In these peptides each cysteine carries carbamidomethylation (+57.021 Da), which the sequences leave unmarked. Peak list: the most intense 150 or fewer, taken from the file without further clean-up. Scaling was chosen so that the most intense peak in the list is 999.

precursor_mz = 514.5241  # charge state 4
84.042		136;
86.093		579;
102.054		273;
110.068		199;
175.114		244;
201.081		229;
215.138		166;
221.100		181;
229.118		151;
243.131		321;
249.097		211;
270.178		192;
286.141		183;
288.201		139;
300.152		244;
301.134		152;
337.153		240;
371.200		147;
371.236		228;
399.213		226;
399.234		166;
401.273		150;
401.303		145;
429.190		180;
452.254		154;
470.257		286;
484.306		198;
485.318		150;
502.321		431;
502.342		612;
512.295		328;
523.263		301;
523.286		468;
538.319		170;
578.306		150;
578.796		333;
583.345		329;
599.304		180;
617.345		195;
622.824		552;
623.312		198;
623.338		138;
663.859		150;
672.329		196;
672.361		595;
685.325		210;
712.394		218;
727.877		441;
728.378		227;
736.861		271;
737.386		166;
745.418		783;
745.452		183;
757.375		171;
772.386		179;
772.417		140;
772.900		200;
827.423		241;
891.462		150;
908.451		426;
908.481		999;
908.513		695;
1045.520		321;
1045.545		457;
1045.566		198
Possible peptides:
1. LEGVLAEVAQHYQDTLIR: 0.99
Mods: none; Monoisotopic mass: 2054.0797 Da; Error: -6.0 ppm; Intensity explained: 43%; Cleavages seen: 11 of 17; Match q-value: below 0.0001
Fragment ions:
102.054 → imm E
215.138 → a2
243.131 → b2
270.178 → internal GVL
286.141 → internal EGV
288.201 → y2
300.152 → b3
429.190 → internal QHY
502.342 → y4
578.306 → y9-18^2
578.796 → y9-17^2
583.345 → b6
622.824 → y10^2
672.361 → y11^2
712.394 → b7
727.877 → y12-18^2
728.378 → y12-18^2 iso1
745.418 → y6
772.386 → y13^2
891.462 → y7-17
908.481 → y7
1045.545 → y8

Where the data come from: Sample species: Homo sapiens. Protein digestion was performed with trypsin. For these measurements the instrument was TripleTOF 5600.